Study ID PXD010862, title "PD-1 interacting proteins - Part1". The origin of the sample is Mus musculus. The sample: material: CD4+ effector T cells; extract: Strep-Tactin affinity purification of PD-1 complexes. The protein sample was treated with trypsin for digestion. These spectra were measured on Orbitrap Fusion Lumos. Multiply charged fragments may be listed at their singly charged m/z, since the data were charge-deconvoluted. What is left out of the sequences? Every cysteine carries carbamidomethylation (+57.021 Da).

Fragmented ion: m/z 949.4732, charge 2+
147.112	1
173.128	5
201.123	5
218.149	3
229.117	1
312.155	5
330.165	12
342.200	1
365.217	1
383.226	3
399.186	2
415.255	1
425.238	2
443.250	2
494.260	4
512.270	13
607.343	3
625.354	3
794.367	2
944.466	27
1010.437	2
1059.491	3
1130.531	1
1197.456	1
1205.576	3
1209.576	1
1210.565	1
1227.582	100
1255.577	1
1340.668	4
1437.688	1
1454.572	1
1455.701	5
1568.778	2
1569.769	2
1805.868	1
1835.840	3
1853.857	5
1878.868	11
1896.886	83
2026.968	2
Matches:
1. TVELS(+27.99)IPADPANLDSEAK [fairly confident]
Chemical formula: C81H132N20O32 | Monoisotopic mass: 1896.9317 Da | Mass error: +0.1 ppm | Share of listed intensity explained: 56% | Cleavages seen: 10 of 17 | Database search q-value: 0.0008 | From protein: Acetyl-CoA carboxylase 1 (Acaca, Q5SWU9) | Residues: 1991-2008 | Residues the ladder does not order: T1-V2, P10-E16
Fragment assignments: y(12) = 1227.58; y(9) = 944.47; b(3) = 330.17; b(2) = 201.12; b(3)-H2O = 312.16; a(2) = 173.13; y(14) = 1455.70; y(13) = 1340.67; y(2) = 218.15; y(10) = 1059.49; y(15) iso1 = 1569.77; b(4) = 443.25; y(15) = 1568.78; b(4)-H2O = 425.24; y(1) = 147.11; y(11) = 1130.53; int(VE) = 229.12; y(12)-H2O = 1209.58; y(14)-H2O = 1437.69; int(VEL) = 342.20; y(12)-NH3 = 1210.57; a(4) = 415.26